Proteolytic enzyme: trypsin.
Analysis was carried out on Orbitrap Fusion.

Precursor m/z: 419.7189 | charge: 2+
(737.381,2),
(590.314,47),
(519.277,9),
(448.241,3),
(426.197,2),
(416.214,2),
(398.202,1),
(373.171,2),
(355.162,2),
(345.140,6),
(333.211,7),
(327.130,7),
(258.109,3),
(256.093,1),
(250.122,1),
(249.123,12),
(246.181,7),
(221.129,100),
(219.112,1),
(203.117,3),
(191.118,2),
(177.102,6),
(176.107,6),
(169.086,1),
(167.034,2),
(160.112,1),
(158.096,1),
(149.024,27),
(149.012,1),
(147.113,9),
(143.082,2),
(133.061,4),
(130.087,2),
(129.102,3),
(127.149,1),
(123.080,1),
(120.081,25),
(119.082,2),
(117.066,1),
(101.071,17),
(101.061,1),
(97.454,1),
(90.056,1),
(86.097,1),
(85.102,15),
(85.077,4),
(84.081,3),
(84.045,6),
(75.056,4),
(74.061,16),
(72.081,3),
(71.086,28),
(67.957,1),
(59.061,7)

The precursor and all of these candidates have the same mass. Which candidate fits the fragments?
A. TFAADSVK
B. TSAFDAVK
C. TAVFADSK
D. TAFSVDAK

Answer A: TFAADSVK.

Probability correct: 0.99
Annotation: 147.11 -> y1, 246.18 -> y2, 333.21 -> y3, 448.24 -> y4, 519.28 -> y5, 590.31 -> y6, 737.38 -> y7, 249.12 -> b2, 129.10 -> y1-H2O, 130.09 -> y1-NH3, 74.06 -> a1, 221.13 -> a2, 143.08 -> int AA, 191.12 -> int FA-CO, 219.11 -> int FA, 258.11 -> int AAD, 345.14 -> int AADS, 373.17 -> int ADSV, 72.08 -> immonium V, 84.08 -> immonium K-NH3, 120.08 -> immonium F